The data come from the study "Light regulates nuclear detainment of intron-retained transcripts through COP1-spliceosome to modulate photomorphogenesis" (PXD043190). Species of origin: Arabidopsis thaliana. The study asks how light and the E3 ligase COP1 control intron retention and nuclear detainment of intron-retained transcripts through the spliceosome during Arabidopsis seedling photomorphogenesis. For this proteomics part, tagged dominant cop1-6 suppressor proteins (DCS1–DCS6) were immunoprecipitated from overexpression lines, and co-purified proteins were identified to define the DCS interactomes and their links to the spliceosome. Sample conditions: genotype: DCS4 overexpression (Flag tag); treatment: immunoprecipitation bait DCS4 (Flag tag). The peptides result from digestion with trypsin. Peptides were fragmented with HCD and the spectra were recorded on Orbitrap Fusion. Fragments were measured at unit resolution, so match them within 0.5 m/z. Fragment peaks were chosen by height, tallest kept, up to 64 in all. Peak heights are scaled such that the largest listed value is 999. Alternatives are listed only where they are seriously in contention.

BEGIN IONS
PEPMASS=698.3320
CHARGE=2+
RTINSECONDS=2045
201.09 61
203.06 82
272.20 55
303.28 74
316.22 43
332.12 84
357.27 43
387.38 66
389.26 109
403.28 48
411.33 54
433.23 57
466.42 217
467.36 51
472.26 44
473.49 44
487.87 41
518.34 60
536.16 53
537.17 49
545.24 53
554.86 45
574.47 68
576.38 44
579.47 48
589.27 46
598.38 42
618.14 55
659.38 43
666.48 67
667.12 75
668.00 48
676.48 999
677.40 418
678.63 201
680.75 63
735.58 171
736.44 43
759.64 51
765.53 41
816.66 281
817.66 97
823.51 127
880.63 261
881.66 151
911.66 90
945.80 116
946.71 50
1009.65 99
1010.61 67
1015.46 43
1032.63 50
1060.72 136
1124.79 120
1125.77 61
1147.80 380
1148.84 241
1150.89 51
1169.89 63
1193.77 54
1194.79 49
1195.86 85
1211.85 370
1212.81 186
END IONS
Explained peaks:
* 303.28 = y(2)
* 466.42 = y(3)
* 579.47 = y(4)
* 676.48 = y(5)
* 823.51 = y(6)
* 880.63 = y(7)
* 1009.65 = y(8)
* 1124.79 = y(9)
* 1211.85 = y(10)
* 272.20 = b(3)
* 387.38 = b(4)
* 467.36 = y(3) 13C
* 677.40 = y(5) 13C
* 881.66 = y(7) 13C
* 1010.61 = y(8) 13C
* 1125.77 = y(9) 13C
* 1212.81 = y(10) 13C
Hits:
1. AISDEGM[Oxidation]PIYQR - 0.99
Mass error: -0.4 ppm
Matched intensity: 47%
Cleavages seen: 9 of 11
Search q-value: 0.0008
Order taken from the database: A1-I2, Q11-R12